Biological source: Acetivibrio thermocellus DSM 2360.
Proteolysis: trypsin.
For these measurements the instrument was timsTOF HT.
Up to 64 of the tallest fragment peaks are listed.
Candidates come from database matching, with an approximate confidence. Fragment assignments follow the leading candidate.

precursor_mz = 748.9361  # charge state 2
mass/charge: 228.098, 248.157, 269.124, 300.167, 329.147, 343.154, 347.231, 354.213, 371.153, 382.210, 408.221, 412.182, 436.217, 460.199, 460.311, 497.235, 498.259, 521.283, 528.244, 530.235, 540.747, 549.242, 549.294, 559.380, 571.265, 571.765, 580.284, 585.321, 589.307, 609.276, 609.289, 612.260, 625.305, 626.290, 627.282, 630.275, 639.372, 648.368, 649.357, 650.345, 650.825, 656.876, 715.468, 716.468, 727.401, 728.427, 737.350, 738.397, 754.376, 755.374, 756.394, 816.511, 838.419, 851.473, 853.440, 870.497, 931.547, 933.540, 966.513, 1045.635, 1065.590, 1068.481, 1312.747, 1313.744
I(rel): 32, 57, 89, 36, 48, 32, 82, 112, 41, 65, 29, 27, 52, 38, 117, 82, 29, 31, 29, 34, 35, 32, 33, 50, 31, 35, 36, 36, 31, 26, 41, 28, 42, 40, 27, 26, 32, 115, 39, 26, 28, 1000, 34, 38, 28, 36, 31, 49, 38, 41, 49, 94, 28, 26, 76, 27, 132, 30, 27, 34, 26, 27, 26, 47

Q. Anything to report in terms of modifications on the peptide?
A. No modification to report.

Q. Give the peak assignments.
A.
248.157 → y2
269.124 → internal-PGN
347.231 → y3
382.210 → internal-LPGN
436.217 → b5-NH3
460.311 → y4
497.235 → internal-PGNLD
549.294 → b6-NH3
559.380 → y5
648.368 → y13-NH3(2+)
656.876 → y13(2+)
715.468 → y7
816.511 → y8
931.547 → y9
1312.747 → y13

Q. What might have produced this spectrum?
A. ALPGNLDTGVVIVTK (99%)

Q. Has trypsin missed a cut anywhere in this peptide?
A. Zero.